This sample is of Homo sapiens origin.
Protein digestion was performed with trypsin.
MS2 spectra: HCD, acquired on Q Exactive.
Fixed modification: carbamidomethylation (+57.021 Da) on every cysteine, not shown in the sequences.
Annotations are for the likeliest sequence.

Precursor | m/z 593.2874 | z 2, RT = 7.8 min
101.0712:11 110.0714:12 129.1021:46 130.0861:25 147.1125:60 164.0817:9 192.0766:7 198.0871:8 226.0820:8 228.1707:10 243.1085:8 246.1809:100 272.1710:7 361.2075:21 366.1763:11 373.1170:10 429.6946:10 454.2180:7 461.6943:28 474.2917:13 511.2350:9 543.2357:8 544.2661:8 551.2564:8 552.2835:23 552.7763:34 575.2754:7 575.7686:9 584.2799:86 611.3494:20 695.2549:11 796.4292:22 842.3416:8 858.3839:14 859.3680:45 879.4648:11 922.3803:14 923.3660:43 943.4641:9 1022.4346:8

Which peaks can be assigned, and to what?
a(1) = 101.0712, H immonium = 110.0714, y(1)-H2O = 129.1021, y(1)-NH3 = 130.0861, y(1) = 147.1125, b(2)-NH3 = 226.0820, y(2)-H2O = 228.1707, b(2) = 243.1085, y(2) = 246.1809, y(3) = 361.2075, HLD internal = 366.1763, b(3)-NH3 = 373.1170, b(8)-H2O++ = 461.6943, y(4) = 474.2917, parent-H2O++ = 584.2799, y(5) = 611.3494, b(6)-NH3 = 695.2549, y(7) = 796.4292, y(8)-CH4SO = 879.4648, b(8)-H2O = 922.3803, b(8)-NH3 = 923.3660, y(8) = 943.4641, b(9)-NH3 = 1022.4346

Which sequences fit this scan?
  QNM[+15.9949]GQHLDVK 99%

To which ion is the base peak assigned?
m/z 246.1809 is identified as y(2), representing the last 2 residues (VK), charge 1+.

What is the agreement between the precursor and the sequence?
We calculate m/z 593.2877, so the error is -0.5 ppm.